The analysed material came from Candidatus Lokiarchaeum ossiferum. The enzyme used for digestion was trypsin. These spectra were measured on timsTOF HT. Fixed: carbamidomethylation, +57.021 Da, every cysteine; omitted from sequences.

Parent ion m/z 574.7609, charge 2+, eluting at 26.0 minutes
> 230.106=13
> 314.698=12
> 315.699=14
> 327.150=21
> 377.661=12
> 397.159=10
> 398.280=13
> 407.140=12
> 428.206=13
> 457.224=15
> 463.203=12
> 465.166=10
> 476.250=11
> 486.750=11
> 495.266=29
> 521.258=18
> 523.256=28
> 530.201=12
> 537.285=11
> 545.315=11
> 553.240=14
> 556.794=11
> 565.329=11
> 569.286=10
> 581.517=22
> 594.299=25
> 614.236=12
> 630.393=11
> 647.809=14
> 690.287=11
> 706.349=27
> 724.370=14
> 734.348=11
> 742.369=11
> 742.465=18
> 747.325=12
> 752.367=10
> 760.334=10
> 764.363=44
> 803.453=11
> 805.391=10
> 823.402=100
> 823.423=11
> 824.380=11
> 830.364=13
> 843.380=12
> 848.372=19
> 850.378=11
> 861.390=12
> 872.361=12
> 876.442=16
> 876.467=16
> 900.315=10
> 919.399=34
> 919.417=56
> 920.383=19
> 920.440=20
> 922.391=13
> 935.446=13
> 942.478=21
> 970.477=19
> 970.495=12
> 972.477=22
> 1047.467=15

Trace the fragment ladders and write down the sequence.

In neutral form, the 2+ precursor at m/z 574.7609 has a mass of 1147.507 Da.

y ladder as read from the C-terminus, with water plus a proton (19.018) as the base:
y ion 397.159: +378.141 = a gap of unknown composition
y ion 553.240: +156.081 = perhaps G + V (order unknown)
y ion 747.325: +194.085 = perhaps G + H (order unknown)
y ion 848.372: +101.047 = T
y ion 919.417: +71.045 = A
y ion 1047.467: +128.050 = Q
Mass difference, last y ion to MH+: 101.05 = T

With a proton (1.007) as the starting point, the b ladder from the N-terminus reads:
b ion 752.367: +751.360 = a gap of unknown composition
b ion 823.402: +71.035 = A
b ion 970.477: +147.075 = F
From the last b ion to the whole peptide (MH+ - H2O): 160.03 = C(+57.02)

Putting the steps together: TQAT<194.085><156.081>AFC. This is not a full sequence.

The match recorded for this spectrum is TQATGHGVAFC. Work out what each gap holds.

194.085 Da is GH, whose residues add up to 194.080.
156.081 Da is GV, whose residues add up to 156.090.
Peptide mass: 1147.508 Da (calculated).

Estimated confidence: 0.99
Matched peaks:
327.150  b(7) 2+
397.159  y(3)
553.240  y(5)
724.370  a(8)
734.348  b(8)-H2O
747.325  y(7)
752.367  b(8)
805.391  b(9)-H2O
823.402  b(9)
830.364  y(8)-H2O
848.372  y(8)
919.417  y(9)
942.478  a(10)
970.477  b(10)
1047.467  y(10)